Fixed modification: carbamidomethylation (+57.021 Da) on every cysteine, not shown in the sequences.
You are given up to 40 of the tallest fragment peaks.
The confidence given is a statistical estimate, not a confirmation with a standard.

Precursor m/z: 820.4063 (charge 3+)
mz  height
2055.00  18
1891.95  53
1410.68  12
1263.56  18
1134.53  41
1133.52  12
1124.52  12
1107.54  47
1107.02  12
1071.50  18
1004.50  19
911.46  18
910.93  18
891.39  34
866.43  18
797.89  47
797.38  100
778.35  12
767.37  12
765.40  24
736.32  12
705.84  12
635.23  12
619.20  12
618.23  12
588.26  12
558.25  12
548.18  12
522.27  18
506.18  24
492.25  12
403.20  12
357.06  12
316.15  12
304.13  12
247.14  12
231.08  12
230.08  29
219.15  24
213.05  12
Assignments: 219.15 a2 | 736.32 b7-NH3 | 765.40 b15 2+ | 797.38 y15 2+ | 866.43 b8 | 910.93 y17 2+ | 1071.50 y20 2+ | 1107.02 y21 2+ | 1124.52 y10 | 1134.53 b22-NH3 2+ | 1891.95 y18 | 2055.00 y19
Sequence: VFASYANLPGTITHGM[Oxidation]YSSASIR
Confidence: 90%
PTMs: oxidation on M16
Elemental formula: C109H167N29O34S
Cleavages seen: 8 of 22
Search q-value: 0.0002
Measured neutral mass: 2458.197 Da
Order not fixed by the main ion series: V1-F2, N7-L8, P9-T13, H14-G15, M16-R23

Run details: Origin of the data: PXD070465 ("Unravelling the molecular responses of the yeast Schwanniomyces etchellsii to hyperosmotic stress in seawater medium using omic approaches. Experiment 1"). Sample details: organism: Schwanniomyces etchellsii; strain: CECT 11406; material: yeast cells. For digestion, trypsin was used. Spectra from TripleTOF 6600+.